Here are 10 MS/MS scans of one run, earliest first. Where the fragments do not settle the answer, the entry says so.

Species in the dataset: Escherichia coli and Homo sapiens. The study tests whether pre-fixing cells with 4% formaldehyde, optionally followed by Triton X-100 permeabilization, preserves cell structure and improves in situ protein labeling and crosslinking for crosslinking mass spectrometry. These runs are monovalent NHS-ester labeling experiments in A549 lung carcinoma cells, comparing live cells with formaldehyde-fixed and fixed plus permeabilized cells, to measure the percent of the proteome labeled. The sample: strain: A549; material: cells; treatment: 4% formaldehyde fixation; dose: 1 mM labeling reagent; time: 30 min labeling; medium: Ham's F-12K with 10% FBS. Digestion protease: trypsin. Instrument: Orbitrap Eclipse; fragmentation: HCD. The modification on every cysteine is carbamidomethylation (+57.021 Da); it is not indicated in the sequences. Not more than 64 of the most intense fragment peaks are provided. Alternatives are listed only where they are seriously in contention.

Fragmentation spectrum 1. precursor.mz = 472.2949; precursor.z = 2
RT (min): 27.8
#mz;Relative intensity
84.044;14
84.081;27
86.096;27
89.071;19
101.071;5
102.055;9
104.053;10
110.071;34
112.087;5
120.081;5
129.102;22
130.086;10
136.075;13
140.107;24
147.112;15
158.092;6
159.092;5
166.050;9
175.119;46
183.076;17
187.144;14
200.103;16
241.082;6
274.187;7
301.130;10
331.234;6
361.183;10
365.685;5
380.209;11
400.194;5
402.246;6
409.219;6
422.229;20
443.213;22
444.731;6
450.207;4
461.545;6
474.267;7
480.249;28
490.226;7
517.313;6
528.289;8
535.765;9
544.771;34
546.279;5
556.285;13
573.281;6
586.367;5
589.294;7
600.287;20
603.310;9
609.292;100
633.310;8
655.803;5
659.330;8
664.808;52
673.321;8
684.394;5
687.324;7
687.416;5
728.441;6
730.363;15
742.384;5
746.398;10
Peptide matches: no peptide assigned

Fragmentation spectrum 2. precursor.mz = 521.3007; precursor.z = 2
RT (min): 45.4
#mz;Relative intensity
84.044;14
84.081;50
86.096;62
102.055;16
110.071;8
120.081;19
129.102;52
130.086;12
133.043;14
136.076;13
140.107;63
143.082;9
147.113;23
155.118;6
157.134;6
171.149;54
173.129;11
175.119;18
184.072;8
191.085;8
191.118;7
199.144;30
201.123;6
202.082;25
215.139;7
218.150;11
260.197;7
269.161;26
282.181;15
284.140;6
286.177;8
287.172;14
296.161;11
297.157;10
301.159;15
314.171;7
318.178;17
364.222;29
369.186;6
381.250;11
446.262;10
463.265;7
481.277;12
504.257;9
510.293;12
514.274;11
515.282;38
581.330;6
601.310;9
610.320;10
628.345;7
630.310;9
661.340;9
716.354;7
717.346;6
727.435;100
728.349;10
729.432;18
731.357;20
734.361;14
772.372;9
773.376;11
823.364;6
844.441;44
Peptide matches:
* GGSLPK(+56.03)VEAK 0.90
Precursor error: +0.2 ppm
From protein: Nucleophosmin (NPM1, P06748)
Location: 258-267
Annotation:
  147.113 y1 +K
  218.150 y2 +A
  446.262 y4 +VE
  727.435 y6 +PK(+56.03)
  364.222 y6²⁺
  202.082 b3 +GGS
  129.102 y1-H2O
  130.086 y1-NH3
  201.123 y2-NH3
  184.072 b3-H2O
  297.157 b4-H2O
  381.250 PK(+56.03)V internal
  510.293 PK(+56.03)VE internal
  581.330 PK(+56.03)VEA internal
  84.044 immonium E-H2O
  84.081 immonium K-NH3
  86.096 immonium L/I
  102.055 immonium E

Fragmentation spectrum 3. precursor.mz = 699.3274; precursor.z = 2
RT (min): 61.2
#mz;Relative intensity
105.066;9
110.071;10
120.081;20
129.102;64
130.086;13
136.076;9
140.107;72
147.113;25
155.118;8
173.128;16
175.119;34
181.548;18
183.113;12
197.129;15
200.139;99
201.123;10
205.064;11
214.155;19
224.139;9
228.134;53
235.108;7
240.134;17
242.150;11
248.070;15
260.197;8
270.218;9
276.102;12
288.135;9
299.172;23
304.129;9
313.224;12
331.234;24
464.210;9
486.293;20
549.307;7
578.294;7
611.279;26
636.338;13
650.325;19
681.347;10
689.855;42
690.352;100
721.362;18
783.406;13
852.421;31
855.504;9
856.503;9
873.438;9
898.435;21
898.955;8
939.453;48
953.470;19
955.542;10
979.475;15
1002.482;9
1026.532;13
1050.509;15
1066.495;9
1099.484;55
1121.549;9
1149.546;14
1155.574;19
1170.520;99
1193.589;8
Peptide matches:
* NIACSGK(+56.03)FSSDR 0.90
Precursor error: -0.2 ppm
From protein: Glycogen phosphorylase, brain form (PYGB, P11216)
Location: 805-816
Annotation:
  175.119 y1 +R
  464.210 y4 +SSD
  611.279 y5 +F
  852.421 y7 +GK(+56.03)
  939.453 y8 +S
  1099.484 y9 +C
  1170.520 y10 +A
  228.134 b2 +NI
  299.172 b3 +A
  200.139 a2
  120.081 immonium F

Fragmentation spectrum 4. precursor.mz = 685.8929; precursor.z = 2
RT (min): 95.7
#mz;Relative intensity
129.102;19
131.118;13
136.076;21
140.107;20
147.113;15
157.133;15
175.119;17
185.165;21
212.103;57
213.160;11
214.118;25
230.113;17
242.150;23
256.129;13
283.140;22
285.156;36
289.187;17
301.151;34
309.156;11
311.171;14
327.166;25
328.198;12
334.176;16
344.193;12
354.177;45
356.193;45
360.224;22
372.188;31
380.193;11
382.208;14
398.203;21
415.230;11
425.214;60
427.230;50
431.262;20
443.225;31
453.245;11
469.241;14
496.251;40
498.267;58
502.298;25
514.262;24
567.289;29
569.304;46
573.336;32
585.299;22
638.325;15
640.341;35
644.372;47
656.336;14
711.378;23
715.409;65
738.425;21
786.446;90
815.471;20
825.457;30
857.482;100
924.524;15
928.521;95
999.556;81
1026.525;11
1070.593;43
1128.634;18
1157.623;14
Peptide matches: no reliable match

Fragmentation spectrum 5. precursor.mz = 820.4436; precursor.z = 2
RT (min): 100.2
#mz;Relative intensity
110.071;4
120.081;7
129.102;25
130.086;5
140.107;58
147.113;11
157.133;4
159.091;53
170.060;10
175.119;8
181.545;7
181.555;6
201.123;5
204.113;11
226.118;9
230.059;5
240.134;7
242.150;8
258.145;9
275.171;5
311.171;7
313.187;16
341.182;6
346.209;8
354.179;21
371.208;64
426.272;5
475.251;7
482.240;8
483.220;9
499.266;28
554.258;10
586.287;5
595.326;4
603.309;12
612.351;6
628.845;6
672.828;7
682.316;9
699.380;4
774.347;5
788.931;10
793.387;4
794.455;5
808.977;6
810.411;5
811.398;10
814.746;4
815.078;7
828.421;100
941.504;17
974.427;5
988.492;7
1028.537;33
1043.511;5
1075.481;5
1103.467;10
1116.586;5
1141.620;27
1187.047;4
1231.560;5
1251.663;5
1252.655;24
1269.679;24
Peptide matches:
* WK(+56.03)QLSLPQQEAQK 0.90
Precursor error: -0.2 ppm
From protein: AP-2 complex subunit alpha-1 (AP2A1, O95782)
Location: 879-891
Annotation:
  147.113 y1 +K
  275.171 y2 +Q
  346.209 y3 +A
  475.251 y4 +E
  603.309 y5 +Q
  828.421 y7 +PQ
  941.504 y8 +L
  1028.537 y9 +S
  1141.620 y10 +L
  1269.679 y11 +Q
  371.208 b2 +WK(+56.03)
  499.266 b3 +Q
  612.351 b4 +L
  699.380 b5 +S
  129.102 y1-H2O
  130.086 y1-NH3
  258.145 y2-NH3
  586.287 y5-NH3
  810.411 y7-H2O
  811.398 y7-NH3
  1251.663 y11-H2O
  1252.655 y11-NH3
  354.179 b2-NH3
  482.240 b3-NH3
  595.326 b4-NH3
  794.455 b6-H2O
  201.123 LS internal
  226.118 PQ internal
  242.150 QL internal
  313.187 K(+56.03)Q internal
  426.272 K(+56.03)QL internal
  483.220 PQQE internal
  554.258 PQQEA internal
  682.316 PQQEAQ internal
  159.091 immonium W

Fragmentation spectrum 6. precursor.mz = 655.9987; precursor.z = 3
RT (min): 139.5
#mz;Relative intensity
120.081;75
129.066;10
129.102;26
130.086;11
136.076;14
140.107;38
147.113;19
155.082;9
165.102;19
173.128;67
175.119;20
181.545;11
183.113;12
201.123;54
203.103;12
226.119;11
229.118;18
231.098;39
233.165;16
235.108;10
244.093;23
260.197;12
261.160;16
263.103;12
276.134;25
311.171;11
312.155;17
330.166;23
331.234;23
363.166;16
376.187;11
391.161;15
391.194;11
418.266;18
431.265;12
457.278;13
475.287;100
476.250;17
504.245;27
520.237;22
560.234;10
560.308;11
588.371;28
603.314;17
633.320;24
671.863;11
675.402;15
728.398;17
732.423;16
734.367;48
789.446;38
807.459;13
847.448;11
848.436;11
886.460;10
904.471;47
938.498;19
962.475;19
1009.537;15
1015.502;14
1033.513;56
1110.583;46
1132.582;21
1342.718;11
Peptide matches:
* FVK(+56.03)EPAFEDITLESER 0.90
Precursor error: +0.6 ppm
From protein: Pre-mRNA-processing factor 40 homolog A (PRPF40A, O75400)
Location: 774-789
Annotation:
  175.119 y1 +R
  391.194 y3 +SE
  520.237 y4 +E
  633.320 y5 +L
  734.367 y6 +T
  847.448 y7 +I
  962.475 y8 +D
  431.265 b3 +FVK(+56.03)
  560.308 b4 +E
  728.398 b6 +PA
  120.081 immonium F

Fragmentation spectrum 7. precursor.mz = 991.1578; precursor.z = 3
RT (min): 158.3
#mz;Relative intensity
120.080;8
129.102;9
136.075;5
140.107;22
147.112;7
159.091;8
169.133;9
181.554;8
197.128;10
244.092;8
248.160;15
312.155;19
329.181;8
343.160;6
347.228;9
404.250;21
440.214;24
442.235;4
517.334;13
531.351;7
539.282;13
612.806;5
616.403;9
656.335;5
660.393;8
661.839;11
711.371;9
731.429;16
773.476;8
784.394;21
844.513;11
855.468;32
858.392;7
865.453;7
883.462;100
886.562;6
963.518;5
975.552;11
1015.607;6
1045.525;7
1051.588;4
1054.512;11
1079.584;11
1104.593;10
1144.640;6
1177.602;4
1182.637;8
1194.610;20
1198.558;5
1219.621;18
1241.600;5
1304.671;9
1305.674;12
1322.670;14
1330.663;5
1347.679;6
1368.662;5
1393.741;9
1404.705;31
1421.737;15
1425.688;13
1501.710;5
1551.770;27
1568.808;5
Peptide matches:
* FVIHCNSPVWGADK(+56.03)CEELLEK(+56.03)TVK 0.40
* something else 0.60
Annotation:
  147.112 y1 +K
  347.228 y3 +TV
  531.351 y4 +K(+56.03)
  660.393 y5 +E
  773.476 y6 +L
  886.562 y7 +L
  1015.607 y8 +E
  1144.640 y9 +E
  1304.671 y10 +C
  858.392 b7
  1054.512 b9 +PV
  1368.662 b12 +WGA
  129.102 y1-H2O
  120.080 immonium F
  159.091 immonium W
  1305.674 y10+i

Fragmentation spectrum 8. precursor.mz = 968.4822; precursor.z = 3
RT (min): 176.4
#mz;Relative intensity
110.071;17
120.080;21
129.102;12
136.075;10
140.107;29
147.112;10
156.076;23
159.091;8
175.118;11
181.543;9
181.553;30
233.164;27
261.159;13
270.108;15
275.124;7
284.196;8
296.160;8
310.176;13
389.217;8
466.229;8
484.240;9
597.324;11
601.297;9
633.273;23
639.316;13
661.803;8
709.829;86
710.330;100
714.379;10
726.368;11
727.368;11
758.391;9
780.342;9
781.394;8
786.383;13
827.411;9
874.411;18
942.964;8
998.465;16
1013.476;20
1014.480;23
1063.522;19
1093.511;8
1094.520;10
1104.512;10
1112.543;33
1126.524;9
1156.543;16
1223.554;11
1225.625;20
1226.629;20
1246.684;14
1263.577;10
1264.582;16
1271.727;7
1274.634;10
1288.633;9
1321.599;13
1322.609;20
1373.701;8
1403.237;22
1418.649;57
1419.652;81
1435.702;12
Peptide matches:
* IFPGDTILETGEVIPPMK(+56.03)EFPDQHH 0.40
* something else 0.60
Annotation:
  156.076 y1 +H
  633.273 y5
  780.342 y6 +F
  1093.511 y8 +K(+56.03)E
  1321.599 y10 +PM
  1418.649 y11 +P
  709.829 y11²⁺
  261.159 b2 +IF
  275.124 y2-H2O
  233.164 a2
  270.108 PGD internal
  484.240 PGDTI internal
  597.324 PGDTIL internal
  639.316 PPMK(+56.03)E internal
  786.383 PPMK(+56.03)EF internal
  110.071 immonium H
  120.080 immonium F
  710.330 y11²⁺+i
  1094.520 y8+i
  1322.609 y10+i
  1419.652 y11+i

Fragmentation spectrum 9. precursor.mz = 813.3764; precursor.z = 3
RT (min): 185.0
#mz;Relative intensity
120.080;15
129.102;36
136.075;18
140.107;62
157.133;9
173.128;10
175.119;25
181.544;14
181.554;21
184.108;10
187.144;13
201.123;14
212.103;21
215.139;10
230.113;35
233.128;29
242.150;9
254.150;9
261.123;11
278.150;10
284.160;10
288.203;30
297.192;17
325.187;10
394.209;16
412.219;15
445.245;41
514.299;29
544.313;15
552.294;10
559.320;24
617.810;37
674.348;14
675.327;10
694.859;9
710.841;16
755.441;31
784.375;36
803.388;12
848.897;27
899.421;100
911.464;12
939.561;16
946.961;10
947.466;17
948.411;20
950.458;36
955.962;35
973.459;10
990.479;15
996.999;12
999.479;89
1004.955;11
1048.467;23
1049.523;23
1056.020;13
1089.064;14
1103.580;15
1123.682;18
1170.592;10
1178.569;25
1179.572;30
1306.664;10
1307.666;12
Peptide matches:
* AGTLSITEFADMLSGNAGGFRS(+79.97)R 0.55
* AGTLSITEFADMLS(+79.97)GNAGGFRSR 0.40
Too few site-determining ions to place the modification firmly.
From protein: Plectin (PLEC, Q15149)
Location: 4361-4383
Annotation under the best match:
  175.119 y1 +R
  948.411 y17²⁺
  1004.955 y18²⁺ +I
  1048.467 y19²⁺ +S
  230.113 b3 +AGT
  990.479 y10-H3PO4
  1103.580 y11-H3PO4
  552.294 y11-H3PO4²⁺
  617.810 y12-H3PO4²⁺
  675.327 y13-H3PO4²⁺
  710.841 y14-H3PO4²⁺
  784.375 y15-H3PO4²⁺
  848.897 y16-H3PO4²⁺
  899.421 y17-H3PO4²⁺
  955.962 y18-H3PO4²⁺
  999.479 y19-H3PO4²⁺
  1056.020 y20-H3PO4²⁺
  212.103 b3-H2O
  325.187 b4-H2O
  412.219 b5-H2O
  173.128 LS-CO internal
  187.144 TL-CO internal
  201.123 LS internal
  215.139 TL internal
  120.080 immonium F

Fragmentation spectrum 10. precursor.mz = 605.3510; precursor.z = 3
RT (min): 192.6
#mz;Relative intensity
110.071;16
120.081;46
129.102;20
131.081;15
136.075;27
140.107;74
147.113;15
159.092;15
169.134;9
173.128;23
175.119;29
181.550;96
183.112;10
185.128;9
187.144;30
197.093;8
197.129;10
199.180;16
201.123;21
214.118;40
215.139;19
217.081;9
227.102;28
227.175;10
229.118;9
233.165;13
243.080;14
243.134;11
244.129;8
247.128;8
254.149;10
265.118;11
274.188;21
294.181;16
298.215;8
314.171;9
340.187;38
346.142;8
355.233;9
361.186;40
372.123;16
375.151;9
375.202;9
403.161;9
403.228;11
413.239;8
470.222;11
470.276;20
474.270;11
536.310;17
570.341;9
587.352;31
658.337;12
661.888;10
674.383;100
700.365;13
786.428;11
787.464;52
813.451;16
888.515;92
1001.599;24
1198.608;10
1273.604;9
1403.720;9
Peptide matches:
* VNFLPEIITLSK(+56.03)EVR 0.90
Precursor error: -2.1 ppm
From protein: Cytoplasmic dynein 1 heavy chain 1 (DYNC1H1, Q14204)
Location: 737-751
Annotation:
  175.119 y1 +R
  274.188 y2 +V
  403.228 y3 +E
  587.352 y4 +K(+56.03)
  294.181 y4²⁺
  674.383 y5 +S
  787.464 y6 +L
  888.515 y7 +T
  1001.599 y8 +I
  214.118 b2 +VN
  361.186 b3 +F
  474.270 b4 +L
  700.365 b6 +PE
  813.451 b7 +I
  661.888 y11-H2O²⁺
  197.093 b2-NH3
  173.128 LS-CO internal
  183.112 LS-H2O internal
  187.144 IT-CO internal
  197.129 IT-H2O internal
  199.180 II-CO internal
  201.123 LS internal
  215.139 IT internal
  227.102 PE internal
  227.175 II internal
  229.118 EV internal
  243.134 EI internal
  314.171 K(+56.03)E internal
  340.187 LPE internal
  375.202 NFL internal
  413.239 K(+56.03)EV internal
  120.081 immonium F